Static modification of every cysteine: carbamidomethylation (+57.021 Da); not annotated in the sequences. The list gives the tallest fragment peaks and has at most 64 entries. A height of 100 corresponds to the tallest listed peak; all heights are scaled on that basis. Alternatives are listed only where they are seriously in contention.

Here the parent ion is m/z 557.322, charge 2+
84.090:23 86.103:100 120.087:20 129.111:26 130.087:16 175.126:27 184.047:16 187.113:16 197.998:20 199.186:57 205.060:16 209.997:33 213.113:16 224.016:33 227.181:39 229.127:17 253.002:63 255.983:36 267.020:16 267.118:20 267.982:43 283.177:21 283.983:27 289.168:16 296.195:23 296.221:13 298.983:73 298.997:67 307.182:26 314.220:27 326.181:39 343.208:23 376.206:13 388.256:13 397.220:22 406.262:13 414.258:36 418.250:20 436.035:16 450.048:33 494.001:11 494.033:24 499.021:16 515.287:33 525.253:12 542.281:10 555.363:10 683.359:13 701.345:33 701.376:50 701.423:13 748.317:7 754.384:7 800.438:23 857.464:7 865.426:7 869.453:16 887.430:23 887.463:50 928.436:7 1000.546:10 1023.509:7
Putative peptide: LLSVWTAPAR, very high, 99%
Explained intensity: 32%; Bonds covered: 7 of 9; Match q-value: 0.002; Source protein: Large ribosomal subunit protein uL10 (rplJ, P56036); Location: 139-148; Protein's organism: Helicobacter pylori; Observed mass: 1112.629 Da; Termini: one end was not made by the enzyme; Residues whose order the peaks leave open: P8-R10
Annotated peaks:
imm(R)	129.111
a2	199.186
b2	227.181
y2-NH3	229.127
b3-H2O	296.195
b3	314.220
y3-NH3	326.181
y3	343.208
y4-NH3	397.220
y4	414.258
y5	515.287
y6-H2O	683.359
y6	701.376
y7	800.438
y8-H2O	869.453
y8	887.463
y9	1000.546

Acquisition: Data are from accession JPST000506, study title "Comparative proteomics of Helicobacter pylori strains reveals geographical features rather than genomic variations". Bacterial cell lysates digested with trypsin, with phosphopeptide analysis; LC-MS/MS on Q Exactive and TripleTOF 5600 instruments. Conditions of this sample: organism: Helicobacter pylori. The proteins underwent trypsin digestion.